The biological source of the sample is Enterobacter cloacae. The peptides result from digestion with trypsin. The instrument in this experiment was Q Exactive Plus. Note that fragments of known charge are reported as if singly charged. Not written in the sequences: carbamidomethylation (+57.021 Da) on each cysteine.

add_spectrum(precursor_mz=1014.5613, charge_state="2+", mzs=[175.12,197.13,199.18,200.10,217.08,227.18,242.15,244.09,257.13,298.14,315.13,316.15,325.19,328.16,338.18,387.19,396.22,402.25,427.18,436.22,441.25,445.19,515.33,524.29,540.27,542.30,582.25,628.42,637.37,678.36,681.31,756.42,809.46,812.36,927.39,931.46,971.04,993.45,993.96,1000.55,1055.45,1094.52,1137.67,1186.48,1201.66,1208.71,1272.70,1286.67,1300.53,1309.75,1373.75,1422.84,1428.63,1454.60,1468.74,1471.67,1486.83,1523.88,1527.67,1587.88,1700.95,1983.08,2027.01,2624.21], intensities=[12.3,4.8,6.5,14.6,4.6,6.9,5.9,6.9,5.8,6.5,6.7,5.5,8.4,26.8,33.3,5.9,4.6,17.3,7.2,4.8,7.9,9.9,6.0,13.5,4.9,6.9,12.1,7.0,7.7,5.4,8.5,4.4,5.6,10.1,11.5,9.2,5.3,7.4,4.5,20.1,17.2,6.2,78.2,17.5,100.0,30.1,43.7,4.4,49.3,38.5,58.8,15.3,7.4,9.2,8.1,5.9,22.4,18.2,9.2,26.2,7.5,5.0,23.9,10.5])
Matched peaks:
m/z 175.12: y1 +R
m/z 402.25: y4 +GGL
m/z 515.33: y5 +I
m/z 628.42: y6 +L
m/z 1201.66: y11
m/z 1272.70: y12 +A
m/z 1373.75: y13 +T
m/z 1486.83: y14 +L
m/z 1587.88: y15 +T
m/z 200.10: b2 +AQ
m/z 328.16: b3 +Q
m/z 441.25: b4 +L
m/z 542.30: b5 +T
m/z 756.42: b7 +LT
m/z 1137.67: y11-CH4SO
m/z 1208.71: y12-CH4SO
m/z 1309.75: y13-CH4SO
m/z 1422.84: y14-CH4SO
m/z 1523.88: y15-CH4SO
m/z 524.29: b5-H2O
m/z 637.37: b6-H2O
m/z 809.46: b8-H2O
m/z 199.18: internal-LI-CO
m/z 227.18: internal-LI
m/z 242.15: internal-QL
m/z 257.13: internal-QQ
m/z 298.14: internal-APE
Sequences that fit:
#1 AQQLTLTAPEM(ox)TVLIGGLR (very strong)
Modified residues: oxidation on M11
Formula: C88H154N24O28S
Calculated mass: 2027.1085 Da
Bond coverage: 11 of 18
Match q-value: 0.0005
Neutral mass: 2027.108 Da
Order not shown by the fragments: A1-Q2, P9-V13, G16-L18